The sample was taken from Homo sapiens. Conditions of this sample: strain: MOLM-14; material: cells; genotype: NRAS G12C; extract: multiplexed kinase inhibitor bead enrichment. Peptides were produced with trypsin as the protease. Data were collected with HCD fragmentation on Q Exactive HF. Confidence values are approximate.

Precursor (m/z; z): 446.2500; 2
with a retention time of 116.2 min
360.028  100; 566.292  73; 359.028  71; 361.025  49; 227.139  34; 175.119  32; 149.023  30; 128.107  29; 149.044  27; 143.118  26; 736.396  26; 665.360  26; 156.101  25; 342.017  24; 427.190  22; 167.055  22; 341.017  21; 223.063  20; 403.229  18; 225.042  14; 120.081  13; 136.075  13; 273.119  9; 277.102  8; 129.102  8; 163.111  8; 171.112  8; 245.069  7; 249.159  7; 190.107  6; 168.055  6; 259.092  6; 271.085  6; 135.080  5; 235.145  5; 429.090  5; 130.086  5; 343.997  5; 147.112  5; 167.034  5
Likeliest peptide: [+42.0106]-LAVYIDR
Posterior probability: 0.90
Elemental formula: C41H66N10O12; Cleavages seen: 5 of 6; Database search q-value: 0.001; Source protein: Prelamin-A/C (LMNA, P02545); Protein positions: 42-48; Taxon: Homo sapiens; Precursor neutral mass: 890.485 Da
Explained peaks: a1 128.11 | imm(Y) 136.08 | b1 156.10 | y1 175.12 | b2 227.14 | y2-17 273.12 | y3 403.23 | y4 566.29 | y5 665.36 | y6 736.40